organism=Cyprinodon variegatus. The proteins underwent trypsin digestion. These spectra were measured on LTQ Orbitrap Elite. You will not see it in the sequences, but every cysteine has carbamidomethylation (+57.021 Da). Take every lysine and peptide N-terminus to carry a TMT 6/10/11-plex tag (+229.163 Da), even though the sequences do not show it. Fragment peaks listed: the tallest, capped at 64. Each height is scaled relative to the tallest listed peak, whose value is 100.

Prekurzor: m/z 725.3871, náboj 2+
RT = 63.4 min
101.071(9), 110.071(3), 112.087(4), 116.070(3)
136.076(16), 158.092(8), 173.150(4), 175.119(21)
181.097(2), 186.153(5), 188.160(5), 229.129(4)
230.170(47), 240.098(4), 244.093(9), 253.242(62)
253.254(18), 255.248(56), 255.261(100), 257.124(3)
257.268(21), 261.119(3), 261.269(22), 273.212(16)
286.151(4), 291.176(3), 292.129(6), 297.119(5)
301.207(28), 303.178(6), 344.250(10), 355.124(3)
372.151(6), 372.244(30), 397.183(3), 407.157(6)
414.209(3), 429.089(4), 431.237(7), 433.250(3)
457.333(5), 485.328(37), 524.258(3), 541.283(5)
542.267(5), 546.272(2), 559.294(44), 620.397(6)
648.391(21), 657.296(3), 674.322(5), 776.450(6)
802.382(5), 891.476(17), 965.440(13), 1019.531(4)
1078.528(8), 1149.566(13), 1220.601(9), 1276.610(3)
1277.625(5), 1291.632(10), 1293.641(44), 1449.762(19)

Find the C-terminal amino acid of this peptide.
It is arginine (R).

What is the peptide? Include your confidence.
AALYQDQQGAR (99%)

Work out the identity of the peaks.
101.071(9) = Q immonium, 110.071(3) = none, 112.087(4) = R-17 immonium, 116.070(3) = none
136.076(16) = Y immonium, 158.092(8) = y1-17, 173.150(4) = none, 175.119(21) = y1
181.097(2) = none, 186.153(5) = none, 188.160(5) = none, 229.129(4) = y2-17
230.170(47) = intact tag, 240.098(4) = none, 244.093(9) = none, 253.242(62) = none
253.254(18) = none, 255.248(56) = none, 255.261(100) = none, 257.124(3) = internal-QGA
257.268(21) = none, 261.119(3) = none, 261.269(22) = none, 273.212(16) = a1
286.151(4) = y3-17, 291.176(3) = none, 292.129(6) = none, 297.119(5) = none
301.207(28) = b1, 303.178(6) = y3, 344.250(10) = a2, 355.124(3) = none
372.151(6) = internal-QDQ, 372.244(30) = b2, 397.183(3) = none, 407.157(6) = internal-YQD
414.209(3) = y4-17, 429.089(4) = none, 431.237(7) = y4, 433.250(3) = none
457.333(5) = a3, 485.328(37) = b3, 524.258(3) = none, 541.283(5) = none
542.267(5) = y5-17, 546.272(2) = none, 559.294(44) = y5, 620.397(6) = a4
648.391(21) = b4, 657.296(3) = y6-17, 674.322(5) = y6, 776.450(6) = b5
802.382(5) = y7, 891.476(17) = b6, 965.440(13) = y8, 1019.531(4) = b7
1078.528(8) = y9, 1149.566(13) = y10, 1220.601(9) = none, 1276.610(3) = none
1277.625(5) = none, 1291.632(10) = none, 1293.641(44) = none, 1449.762(19) = parent

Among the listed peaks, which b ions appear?
b1, b2, b3, b4, b5, b6 and b7.